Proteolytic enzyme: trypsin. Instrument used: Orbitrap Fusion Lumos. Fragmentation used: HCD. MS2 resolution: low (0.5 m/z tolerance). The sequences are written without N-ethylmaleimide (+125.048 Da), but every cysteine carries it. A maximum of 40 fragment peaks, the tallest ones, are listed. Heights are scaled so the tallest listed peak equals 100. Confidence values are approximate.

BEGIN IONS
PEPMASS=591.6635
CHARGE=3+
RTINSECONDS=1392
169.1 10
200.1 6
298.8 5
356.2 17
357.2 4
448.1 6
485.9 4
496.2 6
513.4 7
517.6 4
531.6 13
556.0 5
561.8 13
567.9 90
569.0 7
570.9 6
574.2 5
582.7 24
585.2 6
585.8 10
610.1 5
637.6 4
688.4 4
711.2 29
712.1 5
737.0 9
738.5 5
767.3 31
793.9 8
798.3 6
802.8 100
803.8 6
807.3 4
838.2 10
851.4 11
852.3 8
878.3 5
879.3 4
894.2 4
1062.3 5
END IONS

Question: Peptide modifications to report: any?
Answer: No.

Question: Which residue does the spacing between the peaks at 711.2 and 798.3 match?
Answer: Gap: 87.1 | Match: serine (S) | Residue mass: 87.0

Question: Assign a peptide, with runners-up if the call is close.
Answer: APAGTRPIGGPSPTIQPR (prob. 0.99)

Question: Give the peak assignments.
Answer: 802.8 -> y16²⁺, 567.9 -> y17³⁺, 767.3 -> y15²⁺, 711.2 -> y6, 356.2 -> y6²⁺, 561.8 -> y11²⁺, 531.6 -> b12²⁺, 851.4 -> y17²⁺, 585.8 -> precursor-H2O³⁺, 169.1 -> b2, 793.9 -> y16-H2O²⁺, 798.3 -> y7, 448.1 -> y8²⁺, 1062.3 -> b12, 610.1 -> y12²⁺, 712.1 -> y6 13C, 688.4 -> y13²⁺

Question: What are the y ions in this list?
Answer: y6, y7, y8, y11, y12, y13, y15, y16 and y17.